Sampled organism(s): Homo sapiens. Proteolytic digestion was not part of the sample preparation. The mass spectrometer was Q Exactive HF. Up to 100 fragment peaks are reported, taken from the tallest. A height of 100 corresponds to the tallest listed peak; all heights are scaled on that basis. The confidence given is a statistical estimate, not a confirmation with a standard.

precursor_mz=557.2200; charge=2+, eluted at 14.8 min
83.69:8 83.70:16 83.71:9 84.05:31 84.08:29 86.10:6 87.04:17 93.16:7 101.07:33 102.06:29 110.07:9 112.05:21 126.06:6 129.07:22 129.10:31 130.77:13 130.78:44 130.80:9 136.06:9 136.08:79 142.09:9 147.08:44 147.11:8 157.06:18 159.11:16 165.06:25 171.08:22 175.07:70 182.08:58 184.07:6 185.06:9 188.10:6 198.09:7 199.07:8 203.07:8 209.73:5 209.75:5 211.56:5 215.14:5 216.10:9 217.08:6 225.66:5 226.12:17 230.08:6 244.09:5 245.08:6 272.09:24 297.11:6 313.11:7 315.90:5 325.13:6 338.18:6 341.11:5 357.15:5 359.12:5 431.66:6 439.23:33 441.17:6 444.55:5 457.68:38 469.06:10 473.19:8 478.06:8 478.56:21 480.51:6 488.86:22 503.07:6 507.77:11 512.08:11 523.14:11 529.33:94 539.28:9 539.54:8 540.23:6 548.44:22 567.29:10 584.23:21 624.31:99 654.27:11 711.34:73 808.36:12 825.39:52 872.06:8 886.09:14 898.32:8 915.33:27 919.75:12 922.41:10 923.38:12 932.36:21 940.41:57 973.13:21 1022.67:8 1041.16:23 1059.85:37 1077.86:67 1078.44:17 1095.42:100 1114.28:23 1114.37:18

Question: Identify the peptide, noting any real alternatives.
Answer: QSDENKDDY
Confidence: 99%
Alternatives: n/a

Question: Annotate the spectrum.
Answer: 84.05 (E-H2O immonium); 84.08 (K-NH3 immonium); 101.07 (a1); 102.06 (E immonium); 136.08 (Y immonium); 182.08 (y1); 188.10 (a2); 198.09 (b2-H2O); 199.07 (b2-NH3); 216.10 (b2); 297.11 (y2); 313.11 (b3-H2O); 457.68 (b8-H2O^2+); 540.23 (y4); 654.27 (y5); 915.33 (b8-NH3); 932.36 (b8)

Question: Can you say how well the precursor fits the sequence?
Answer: The deviation from the calculated m/z of 557.2202 is -0.3 ppm.

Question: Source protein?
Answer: Matrin-3 (MATR3, P43243), residues 765 to 773.

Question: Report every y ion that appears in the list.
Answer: y1, y2, y4 and y5.